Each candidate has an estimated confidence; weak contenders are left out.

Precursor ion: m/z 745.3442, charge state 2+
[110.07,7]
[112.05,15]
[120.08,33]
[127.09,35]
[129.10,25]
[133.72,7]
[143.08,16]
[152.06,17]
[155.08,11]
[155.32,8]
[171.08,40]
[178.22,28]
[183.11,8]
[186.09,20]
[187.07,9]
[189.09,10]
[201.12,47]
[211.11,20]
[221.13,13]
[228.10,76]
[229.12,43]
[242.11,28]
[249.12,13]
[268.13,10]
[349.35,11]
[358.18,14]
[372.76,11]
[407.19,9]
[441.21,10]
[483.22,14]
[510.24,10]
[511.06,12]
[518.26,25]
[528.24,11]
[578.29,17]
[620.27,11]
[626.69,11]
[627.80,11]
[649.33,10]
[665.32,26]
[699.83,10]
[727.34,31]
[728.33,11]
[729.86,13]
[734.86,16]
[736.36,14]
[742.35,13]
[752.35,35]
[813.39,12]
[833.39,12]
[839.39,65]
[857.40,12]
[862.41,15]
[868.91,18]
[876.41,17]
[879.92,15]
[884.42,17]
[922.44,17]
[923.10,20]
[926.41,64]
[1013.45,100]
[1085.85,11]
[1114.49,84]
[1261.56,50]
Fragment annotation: 578.29: y5 | 665.32: y6 +S | 752.35: y7 +S | 839.39: y8 +S | 926.41: y9 +S | 1013.45: y10 +S | 1114.49: y11 +T | 1261.56: y12 +F | 229.12: b2 +EV | 211.11: b2-H2O | 358.18: b3-H2O | 201.12: a2 | 171.08: TS-H2O internal | 189.09: TS internal | 221.13: FT-CO internal | 249.12: FT internal | 120.08: imm. F
Proposed peptides:
  EVFTSSSSSSSRQT (very strong, 99%)
Mods: none
Elemental formula: C59H96N18O27
Calculated monoisotopic mass: 1488.6692 Da
Bond coverage: 8 of 13
Source protein: Keratin, type I cytoskeletal 16 (KRT16, P08779)
Position in protein: 442-455
Precursor neutral mass: 1488.674 Da
Stretches of unproven order: E1-V2, S10-T14

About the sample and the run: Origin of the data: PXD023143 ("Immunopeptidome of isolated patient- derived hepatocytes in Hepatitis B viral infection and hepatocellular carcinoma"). The sample comes from Homo sapiens. Sample conditions: extract: HLA-I bound peptides (immunoprecipitation). Data were acquired on peptides that had not been treated with a protease. Mass spectrometer Orbitrap Fusion Lumos, fragmentation HCD.